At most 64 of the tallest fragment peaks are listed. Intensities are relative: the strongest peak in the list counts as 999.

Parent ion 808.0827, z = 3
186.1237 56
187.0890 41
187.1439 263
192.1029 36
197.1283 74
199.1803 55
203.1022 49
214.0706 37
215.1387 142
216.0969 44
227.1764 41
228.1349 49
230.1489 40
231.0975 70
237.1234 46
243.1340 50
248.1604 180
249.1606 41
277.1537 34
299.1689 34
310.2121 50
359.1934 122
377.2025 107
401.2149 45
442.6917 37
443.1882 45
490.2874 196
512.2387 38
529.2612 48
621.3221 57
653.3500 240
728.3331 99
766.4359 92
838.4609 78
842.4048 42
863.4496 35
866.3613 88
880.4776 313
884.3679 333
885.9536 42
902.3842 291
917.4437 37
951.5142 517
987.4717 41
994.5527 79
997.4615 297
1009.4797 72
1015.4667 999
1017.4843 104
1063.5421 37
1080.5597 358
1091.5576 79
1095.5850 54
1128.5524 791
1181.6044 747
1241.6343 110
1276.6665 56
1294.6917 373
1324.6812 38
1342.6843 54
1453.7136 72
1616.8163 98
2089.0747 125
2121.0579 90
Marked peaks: 248.1604 (y2), 377.2025 (y3), 490.2874 (y4), 653.3500 (y5), 766.4359 (y6), 880.4776 (y7), 951.5142 (y8), 1080.5597 (y9), 1181.6044 (y10), 1294.6917 (y11), 401.2149 (b3), 902.3842 (b8), 1015.4667 (b9), 1128.5524 (b10), 1241.6343 (b11), 621.3221 (b11^2), 1342.6843 (b12), 230.1489 (y2-H2O), 359.1934 (y3-H2O), 863.4496 (y7-NH3), 1276.6665 (y11-H2O), 192.1029 (b3-H2O^2), 884.3679 (b8-H2O), 442.6917 (b8-H2O^2), 997.4615 (b9-H2O), 1324.6812 (b12-H2O), 1453.7136 (b13-H2O), 987.4717 (a9), 187.1439 (internal LT-CO), 197.1283 (internal LT-H2O), 199.1803 (internal LI-CO), 203.1022 (internal TE-CO), 215.1387 (internal LT), 216.0969 (internal TN), 227.1764 (internal LI), 228.1349 (internal NL), 231.0975 (internal TE), 243.1340 (internal LE), 249.1606 (internal LY-CO), 277.1537 (internal LY), 299.1689 (internal ANL)
Candidate: K[Carbamidomethyl]TNPDDSSLILTEANLYLETK (60%); or [Carbamidomethyl]-KTNPDDSSLILTEANLYLETK (30%)
The peaks do not settle the modification site.
Source protein: Tetratricopeptide repeat-containing protein (SAMN05444388_105333, A0A1M5PDG3); Species: Flavobacterium johnsoniae; Precursor neutral mass: 2421.226 Da

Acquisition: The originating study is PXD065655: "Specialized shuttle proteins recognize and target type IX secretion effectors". The sample was prepared from Flavobacterium johnsoniae. Sample details: strain: CJ1827 (streptomycin-resistant derivative of ATCC 17061); material: cell lysate; medium: Casitone Yeast Extract (CYE); extract: anti-GFP co-immunoprecipitation after DSSO cross-linking. Digested with trypsin. For these measurements the instrument was Q Exactive Plus. Processing: isotope clusters collapsed and converted to charge 1; other peaks left as measured.